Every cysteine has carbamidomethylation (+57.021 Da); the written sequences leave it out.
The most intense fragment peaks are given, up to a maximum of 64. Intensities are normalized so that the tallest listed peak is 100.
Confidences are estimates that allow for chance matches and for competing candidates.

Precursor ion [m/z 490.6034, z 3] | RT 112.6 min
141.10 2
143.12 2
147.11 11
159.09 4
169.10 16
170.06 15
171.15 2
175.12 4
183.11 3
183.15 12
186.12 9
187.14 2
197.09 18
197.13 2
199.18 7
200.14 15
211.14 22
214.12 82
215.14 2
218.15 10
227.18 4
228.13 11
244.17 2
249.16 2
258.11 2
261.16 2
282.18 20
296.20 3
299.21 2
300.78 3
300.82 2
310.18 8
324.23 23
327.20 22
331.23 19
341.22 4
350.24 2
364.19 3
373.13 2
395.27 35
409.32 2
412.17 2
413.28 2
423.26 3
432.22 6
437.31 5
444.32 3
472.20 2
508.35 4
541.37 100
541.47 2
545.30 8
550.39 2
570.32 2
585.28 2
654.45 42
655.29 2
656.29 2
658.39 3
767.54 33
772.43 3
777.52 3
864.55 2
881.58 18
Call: VDQEIINIIQER (90%)
Theoretical neutral mass: 1468.7886 Da; Cleavages seen: 7 of 11; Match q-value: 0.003; Protein: NADH dehydrogenase [ubiquinone] 1 beta subcomplex subunit 10 (Ndufb10, A6HCX0); Position in protein: 98-109; Taxon: Rattus norvegicus; Observed mass: 1468.788 Da; Stretches of unproven order: V1-E4, Q10-E11
Assignments: 175.12 y1; 432.22 y3; 545.30 y4; 658.39 y5; 772.43 y6; 472.20 b4; 585.28 b5; 197.09 b2-H2O

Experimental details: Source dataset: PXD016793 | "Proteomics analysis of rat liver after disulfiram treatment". In terms of species, the sample is from Rattus norvegicus. Sample details: strain: Sprague-Dawley; material: liver; treatment: disulfiram; dose: 100 mg/kg body weight; medium: standard diet; time: 12 weeks. Protein digestion was performed with trypsin. Spectra were acquired by HCD fragmentation; the instrument was Q Exactive.